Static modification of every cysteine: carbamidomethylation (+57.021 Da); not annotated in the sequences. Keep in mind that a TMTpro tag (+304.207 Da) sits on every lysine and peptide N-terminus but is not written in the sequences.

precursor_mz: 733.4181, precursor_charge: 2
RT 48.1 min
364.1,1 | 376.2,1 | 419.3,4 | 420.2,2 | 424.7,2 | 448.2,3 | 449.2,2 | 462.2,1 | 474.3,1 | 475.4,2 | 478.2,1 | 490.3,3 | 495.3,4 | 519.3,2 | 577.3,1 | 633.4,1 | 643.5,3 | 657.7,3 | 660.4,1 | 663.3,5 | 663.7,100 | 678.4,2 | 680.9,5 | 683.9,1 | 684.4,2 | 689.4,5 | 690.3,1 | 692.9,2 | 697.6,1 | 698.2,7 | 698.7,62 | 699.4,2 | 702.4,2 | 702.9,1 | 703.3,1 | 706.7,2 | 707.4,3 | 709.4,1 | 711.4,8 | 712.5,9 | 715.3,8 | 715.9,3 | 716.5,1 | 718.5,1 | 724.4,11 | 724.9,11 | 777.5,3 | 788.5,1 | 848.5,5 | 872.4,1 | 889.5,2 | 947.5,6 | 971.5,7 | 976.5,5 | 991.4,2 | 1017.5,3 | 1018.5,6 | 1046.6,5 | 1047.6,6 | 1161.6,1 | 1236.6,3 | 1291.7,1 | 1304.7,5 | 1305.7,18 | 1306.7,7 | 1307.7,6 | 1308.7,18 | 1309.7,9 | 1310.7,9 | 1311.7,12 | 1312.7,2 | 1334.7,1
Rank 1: NASTVAVVGTSR 90%
Chemical formula: C55[13C]7H109N17[15N]2O21; Monoisotopic mass: 1464.8221 Da; Precursor error: -0.3 ppm; Intensity explained: 13%; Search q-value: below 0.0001; Species: Streptomyces formicae; Residues the ladder does not order: T4-V5, G9-R12
Fragment matches: y5 519.3, y7 689.4, y9 889.5, y10 976.5, y11 1047.6, b1 419.3, b2 490.3, b5 777.5, b6 848.5, b7 947.5, b8 1046.6, prec-H2O^2 724.4, y7+i 690.3

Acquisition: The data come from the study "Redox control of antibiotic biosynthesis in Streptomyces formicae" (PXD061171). The biological source of the sample is Streptomyces formicae. The sample: material: whole-cell biomass; medium: SFM agar; time: 5 days growth. The peptides come from proteins digested with trypsin. The instrument was Orbitrap Eclipse, and the fragmentation method was CID. Fragment masses are of low resolution, good to about 0.5 m/z.